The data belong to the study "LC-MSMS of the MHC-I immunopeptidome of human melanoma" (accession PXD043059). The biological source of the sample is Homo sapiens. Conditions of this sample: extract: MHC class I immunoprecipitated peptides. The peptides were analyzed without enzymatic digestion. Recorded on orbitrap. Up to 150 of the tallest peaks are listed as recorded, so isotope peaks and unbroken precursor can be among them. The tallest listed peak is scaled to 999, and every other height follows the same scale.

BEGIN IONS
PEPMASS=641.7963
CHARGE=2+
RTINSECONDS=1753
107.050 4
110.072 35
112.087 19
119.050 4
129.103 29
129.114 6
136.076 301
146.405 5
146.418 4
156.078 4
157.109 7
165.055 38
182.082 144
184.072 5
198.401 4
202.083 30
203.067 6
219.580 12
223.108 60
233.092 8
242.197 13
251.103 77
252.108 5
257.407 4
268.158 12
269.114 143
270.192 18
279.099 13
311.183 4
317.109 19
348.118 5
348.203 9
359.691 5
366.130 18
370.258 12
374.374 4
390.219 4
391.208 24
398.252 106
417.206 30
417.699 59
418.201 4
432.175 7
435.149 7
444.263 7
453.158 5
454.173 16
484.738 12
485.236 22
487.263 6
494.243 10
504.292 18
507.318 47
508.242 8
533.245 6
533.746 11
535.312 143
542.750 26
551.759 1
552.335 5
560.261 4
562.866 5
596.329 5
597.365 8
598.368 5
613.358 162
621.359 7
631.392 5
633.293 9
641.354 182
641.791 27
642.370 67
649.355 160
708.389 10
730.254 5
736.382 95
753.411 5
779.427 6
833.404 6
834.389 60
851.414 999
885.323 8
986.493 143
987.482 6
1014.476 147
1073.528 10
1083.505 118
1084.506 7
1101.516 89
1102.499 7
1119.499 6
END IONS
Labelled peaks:
imm H 110.07
imm R-17 112.09
a1 129.11
imm Y 136.08
y1 182.08
int. NS-18 184.07
int. NS 202.08
int. SD 203.07
a2 242.20
y2-18 251.10
int. HN 252.11
y2 269.11
b2 270.19
int. DY 279.10
int. NSD 317.11
int. SDY-18 348.12
b6-18^2+ 359.69
int. SDY 366.13
a3 370.26
b3 398.25
b7-18^2+ 417.21
b7-17^2+ 417.70
b7-17^2+ isotope 418.20
y3 432.18
int. HNSD 454.17
a4 507.32
b4 535.31
b9-17^2+ 542.75
a5 621.36
p^2+ 641.79
b5 649.36
a6 708.39
b6 736.38
b7-18 833.40
b7-17 834.39
b7 851.41
b8 1014.48
b9-18 1083.51
b9-18 isotope 1084.51
b9 1101.52
Proposed peptide: RIQHNSDYSY [firm]
Modifications: none; Formula: C55H79N17O19; Monoisotopic mass: 1281.5738 Da; Precursor error: +3.3 ppm; Bonds covered: 8 of 9; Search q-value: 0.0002; Protein match: Trafficking protein particle complex subunit 8 (TRAPPC8, Q9Y2L5); Observed mass: 1281.578 Da; Residues whose order the peaks leave open: R1-I2